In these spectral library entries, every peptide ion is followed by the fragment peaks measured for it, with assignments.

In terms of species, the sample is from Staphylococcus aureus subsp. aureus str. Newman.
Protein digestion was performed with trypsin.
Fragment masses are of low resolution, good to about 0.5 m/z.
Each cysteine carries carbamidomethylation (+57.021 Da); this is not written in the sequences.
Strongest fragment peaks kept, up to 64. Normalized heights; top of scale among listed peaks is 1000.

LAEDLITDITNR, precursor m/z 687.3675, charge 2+
289.21; 15 <y2>
314.28; 17
316.11; 20
342.23; 23
368.05; 12
371.26; 13
373.18; 14
390.21; 142 <y3>
411.37; 14
413.27; 22
425.35; 14
429.20; 75 <b4>
441.33; 20
453.43; 21
496.46; 43
497.40; 25
503.39; 118 <y4>
514.33; 74 <a5>
524.34; 69 <b5-H2O>
542.28; 210 <b5>
574.25; 34
579.20; 28
595.27; 68
618.35; 246 <y5>
627.57; 77
637.38; 56 <b6-H2O>
655.39; 292 <b6>
664.77; 48
669.34; 112
678.33; 126 <p-H2O++>
719.43; 1000 <y6>
738.53; 59 <b7-H2O>
756.47; 81 <b7>
758.74; 34
777.77; 31
802.00; 55
806.51; 33
816.89; 37
832.50; 561 <y7>
833.50; 41 <y7 M+1>
835.59; 64
859.25; 138
860.22; 59
871.54; 66 <b8>
916.46; 39
930.29; 22
945.59; 114 <y8>
956.74; 31
966.70; 28 <b9-H2O>
972.87; 20
984.69; 117 <b9>
1030.19; 10
1043.87; 21
1060.72; 135 <y9>
1067.85; 13
1085.59; 21 <b10>
1113.91; 10
1161.70; 11
1171.65; 13
1189.66; 69 <y10>
1199.69; 19 <b11>
Probability: 99%

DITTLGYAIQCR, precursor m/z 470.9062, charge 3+
169.22; 22
185.17; 15
187.12; 47
188.14; 16
197.19; 30
200.12; 16
201.08; 39
215.23; 26
226.28; 18
229.18; 62 <b2>
231.24; 22
232.10; 31
243.05; 29
245.21; 21
260.14; 43
268.15; 22
273.20; 28
288.81; 45
302.73; 32
324.22; 78
325.26; 34
334.90; 38
337.42; 39
346.45; 42
356.43; 37
375.17; 39
403.51; 80
442.45; 78
452.63; 98
453.26; 141
458.59; 110
461.09; 91
462.13; 88
463.22; 258 <y3>
518.01; 90
528.39; 55
551.66; 60
555.94; 1000
568.71; 60
576.43; 79 <y4>
590.84; 105
591.86; 342 <y10++>
613.54; 75
614.52; 51
632.44; 74
648.64; 212 <y11++>
649.48; 46
665.07; 24
692.69; 38
702.18; 28
718.66; 44
719.61; 41
741.33; 48
742.12; 29
745.66; 131
764.50; 42 <b7>
776.59; 16
806.67; 23
817.57; 60
835.57; 84 <b8>
844.69; 15
867.58; 16 <y7>
917.72; 25
1003.91; 17
Probability: 99%

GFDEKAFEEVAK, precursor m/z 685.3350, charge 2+
218.11; 43 <y2>
240.18; 67
245.04; 74
317.23; 63 <y3>
320.04; 101 <b3>
329.24; 33
421.17; 38 <a4>
426.29; 35
428.22; 69 <y4-H2O>
429.17; 48
446.30; 142 <y4>
449.26; 91 <b4>
461.39; 58 <y8++>
477.24; 57
516.76; 229 <y9-H2O++>
517.44; 95
525.94; 244 <y9++>
527.29; 40
575.07; 171
576.16; 69
577.10; 132
583.44; 368 <y10++>
610.75; 60
630.36; 75 <b6-H2O>
648.42; 242 <b6>
656.83; 83 <y11++>
663.53; 52
667.53; 227
668.33; 83
676.33; 260 <p-H2O++>
676.97; 86
722.38; 481 <y6>
723.55; 115 <y6 M+1>
741.53; 69
742.65; 40
760.07; 45
775.53; 41 <y7-H2O>
777.40; 43 <b7-H2O>
793.43; 1000 <y7>
794.48; 274 <y7 M+1>
795.49; 85
827.78; 43
845.54; 27
849.36; 30
855.41; 38
858.67; 31
921.54; 342 <y8>
922.57; 97 <y8 M+1>
924.52; 128 <b8>
925.47; 49 <b8 M+1>
939.67; 49
948.58; 29
955.02; 34
968.44; 30
1050.70; 110 <y9>
1053.44; 139 <b9>
1054.57; 60 <b9 M+1>
1152.58; 111 <b10>
1153.57; 63 <b10 M+1>
1165.62; 99 <y10>
1166.73; 60 <y10 M+1>
1223.63; 153 <b11>
1224.71; 51 <b11 M+1>
1241.81; 44
Probability: 99%

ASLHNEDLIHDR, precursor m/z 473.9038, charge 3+
143.00; 34
147.07; 23
175.07; 80 <y1>
199.11; 44
201.14; 26
214.14; 146 <y3++>
227.13; 23
228.14; 33
242.18; 30
243.11; 23
244.17; 25 <a3>
251.08; 41
253.06; 125
254.18; 40
270.65; 118 <y4++>
288.12; 92
290.10; 103 <y2>
299.06; 60
310.00; 81
327.22; 212
359.16; 44
363.37; 53
373.10; 71
383.65; 284
384.93; 96 <y6++>
421.34; 444 <y10+++>
427.13; 745 <y3>
450.39; 280 <y11+++>
453.65; 263
455.34; 196
456.24; 239
461.77; 217
464.40; 1000
506.22; 198 <y8++ or b5-NH3>
514.52; 40
523.15; 66
540.35; 244 <y4>
566.03; 97 <b10++ or y9-H2O++>
574.86; 590 <y9++>
588.76; 243
589.46; 222
624.58; 473
625.50; 99
628.62; 98
631.48; 188 <y10++>
636.43; 145 <y5-NH3>
653.56; 96
658.40; 121
707.56; 38
717.46; 38
718.52; 100
719.43; 49
749.36; 69 <b7-H2O>
767.38; 198 <b7>
768.37; 78
771.45; 34
775.46; 59
781.39; 30
799.58; 31
820.59; 23
862.42; 50 <b8-H2O>
880.45; 209 <b8>
881.57; 54 <b8 M+1>
993.61; 69 <b9>
Probability: 99%

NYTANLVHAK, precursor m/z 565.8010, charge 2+
188.04; 28
209.16; 19
218.16; 24 <y2>
233.04; 28
250.07; 261 <a2>
261.14; 64 <b2-NH3>
269.24; 14
278.10; 190 <b2>
317.15; 30
337.29; 20
345.19; 24
355.31; 112 <y3>
361.18; 64 <b3-H2O>
362.12; 29
379.18; 73 <b3>
418.35; 127 <y8-H2O++>
427.24; 82 <y8++>
432.18; 51 <b4-H2O>
454.25; 131 <y4>
455.29; 39 <y4 M+1>
483.74; 36
491.93; 49
499.66; 47
504.82; 45
508.85; 211 <y9++>
513.81; 164
540.02; 49
547.46; 130
548.40; 288
556.95; 1000 <p-H2O++>
557.75; 85
590.40; 31
604.32; 17
612.06; 13
659.32; 17 <b6-H2O>
660.34; 27 <b6-NH3>
664.50; 18
677.43; 51 <b6>
681.46; 214 <y6>
682.54; 36 <y6 M+1>
689.50; 25
741.29; 26
742.36; 13
752.46; 432 <y7>
753.50; 63 <y7 M+1>
758.58; 20
759.53; 34 <b7-NH3>
776.34; 30 <b7>
802.76; 12
835.48; 35 <y8-H2O>
836.54; 36 <y8-NH3>
837.54; 13 <y8-NH3 M+1>
852.82; 41
853.53; 935 <y8>
854.49; 157 <y8 M+1>
901.54; 15
913.55; 79 <b8>
914.62; 20 <b8 M+1>
915.56; 25
966.51; 14 <b9-H2O>
984.42; 55 <b9>
985.47; 15 <b9 M+1>
1026.61; 13
Probability: 99%